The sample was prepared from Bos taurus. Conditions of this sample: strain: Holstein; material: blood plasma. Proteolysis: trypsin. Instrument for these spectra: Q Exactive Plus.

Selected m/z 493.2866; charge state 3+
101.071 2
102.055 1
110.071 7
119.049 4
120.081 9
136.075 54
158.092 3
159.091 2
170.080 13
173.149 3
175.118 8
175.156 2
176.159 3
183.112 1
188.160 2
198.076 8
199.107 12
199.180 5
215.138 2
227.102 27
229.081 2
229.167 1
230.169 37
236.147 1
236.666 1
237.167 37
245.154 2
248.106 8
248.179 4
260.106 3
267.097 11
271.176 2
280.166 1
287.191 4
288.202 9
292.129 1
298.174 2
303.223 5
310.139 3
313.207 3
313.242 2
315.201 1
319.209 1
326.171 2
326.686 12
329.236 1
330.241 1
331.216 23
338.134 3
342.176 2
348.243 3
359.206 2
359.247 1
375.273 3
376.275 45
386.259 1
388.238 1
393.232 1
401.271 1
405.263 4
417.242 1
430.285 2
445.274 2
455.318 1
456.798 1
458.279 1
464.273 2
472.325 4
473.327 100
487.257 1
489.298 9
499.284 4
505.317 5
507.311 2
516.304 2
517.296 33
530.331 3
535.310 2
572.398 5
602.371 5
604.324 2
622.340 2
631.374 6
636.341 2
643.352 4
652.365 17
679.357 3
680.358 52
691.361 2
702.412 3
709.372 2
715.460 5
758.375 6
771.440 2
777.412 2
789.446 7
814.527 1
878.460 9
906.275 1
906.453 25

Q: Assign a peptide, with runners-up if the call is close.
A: [+229.1629]-TWYPEVPK[+229.1629]
Conf.: almost certain, 99%
Other possibilities: nothing close

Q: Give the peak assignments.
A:
  102.055 E immonium
  136.075 Y immonium
  159.091 W immonium
  199.107 internal PE-28
  227.102 internal PE
  230.169 tag ion
  237.167 y2^2
  303.223 a1
  326.171 internal PEV
  331.216 b1
  359.247 y1-17
  376.275 y1
  455.318 y2-18
  473.327 y2
  489.298 a2
  499.284 b2-18
  517.296 b2
  572.398 y3
  652.365 a3
  680.358 b3
  777.412 b4
  878.460 a5
  906.453 b5